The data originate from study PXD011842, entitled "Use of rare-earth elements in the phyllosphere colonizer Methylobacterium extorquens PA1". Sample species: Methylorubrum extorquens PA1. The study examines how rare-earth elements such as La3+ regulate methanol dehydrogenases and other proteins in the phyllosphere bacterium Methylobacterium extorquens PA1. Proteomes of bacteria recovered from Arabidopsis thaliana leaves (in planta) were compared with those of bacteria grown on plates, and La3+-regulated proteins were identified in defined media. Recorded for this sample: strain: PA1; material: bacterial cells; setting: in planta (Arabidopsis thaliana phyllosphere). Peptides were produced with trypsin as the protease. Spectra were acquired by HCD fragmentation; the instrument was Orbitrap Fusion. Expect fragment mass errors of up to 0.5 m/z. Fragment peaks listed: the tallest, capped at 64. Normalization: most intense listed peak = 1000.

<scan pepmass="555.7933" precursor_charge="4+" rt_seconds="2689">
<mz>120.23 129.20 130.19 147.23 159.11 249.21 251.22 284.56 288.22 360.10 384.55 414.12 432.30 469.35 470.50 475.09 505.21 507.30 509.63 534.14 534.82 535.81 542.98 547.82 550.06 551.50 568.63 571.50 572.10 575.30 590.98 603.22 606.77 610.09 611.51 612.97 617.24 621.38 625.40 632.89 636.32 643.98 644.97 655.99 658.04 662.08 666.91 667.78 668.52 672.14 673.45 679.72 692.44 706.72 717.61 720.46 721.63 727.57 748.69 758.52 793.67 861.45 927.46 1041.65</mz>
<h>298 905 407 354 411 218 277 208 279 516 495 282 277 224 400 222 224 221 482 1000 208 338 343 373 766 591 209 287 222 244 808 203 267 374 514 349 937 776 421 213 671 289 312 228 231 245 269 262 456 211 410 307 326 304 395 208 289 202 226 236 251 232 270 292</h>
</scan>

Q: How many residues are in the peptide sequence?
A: Peptide length = 22 residues.

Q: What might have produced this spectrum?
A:
* DAQGHLSAFLLKGDAQAHAAAK	0.99

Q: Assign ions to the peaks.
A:
y18 3+: 617.24
y1-H2O: 129.20
y12 2+: 590.98
b18 3+: 621.38
y19 3+: 636.32
p-H2O 4+: 551.50
y4: 360.10
b20 3+: 668.52
a2: 159.11
y10 2+: 470.50
y1: 147.23
b21 3+ or b7-NH3: 692.44
b19 3+: 644.97
F immonium: 120.23
y17 3+: 571.50
y13 3+: 432.30
b9: 927.46
y5 2+: 249.21
b11-H2O 2+ or y6: 568.63
b14 2+: 727.57

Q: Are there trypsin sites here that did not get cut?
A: Yes: after K12 (1 in all).